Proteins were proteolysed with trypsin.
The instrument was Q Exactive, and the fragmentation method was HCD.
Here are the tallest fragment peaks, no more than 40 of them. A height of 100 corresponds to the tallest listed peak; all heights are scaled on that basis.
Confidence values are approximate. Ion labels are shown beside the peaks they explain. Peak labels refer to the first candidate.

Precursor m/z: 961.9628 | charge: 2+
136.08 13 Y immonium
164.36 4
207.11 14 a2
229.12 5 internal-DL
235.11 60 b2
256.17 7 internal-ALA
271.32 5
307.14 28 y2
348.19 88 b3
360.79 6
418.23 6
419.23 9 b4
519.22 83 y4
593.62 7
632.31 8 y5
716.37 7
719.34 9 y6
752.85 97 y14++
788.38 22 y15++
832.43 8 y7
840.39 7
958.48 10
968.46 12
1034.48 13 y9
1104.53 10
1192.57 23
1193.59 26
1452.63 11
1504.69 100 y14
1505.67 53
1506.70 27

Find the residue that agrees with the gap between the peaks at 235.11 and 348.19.
Difference 113.08, in line with leucine or isoleucine (L/I) (residue mass 113.08).

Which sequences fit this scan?
YALAPGSQTSDLSLPDC[Carbamidomethyl]K
ID confidence: very strong, 99%
Alternative assignments: -

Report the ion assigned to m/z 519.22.
m/z 519.22 is assigned as y4, that is, the last 4 residues (PDCK), charge 1+.

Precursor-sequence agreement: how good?
Theoretical m/z = 961.9618, thus error = +1.0 ppm.

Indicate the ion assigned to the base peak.
The ion y14 gives the peak at m/z 1504.69; it corresponds to the last 14 residues (PGSQTSDLSLPDCK), charge 1+.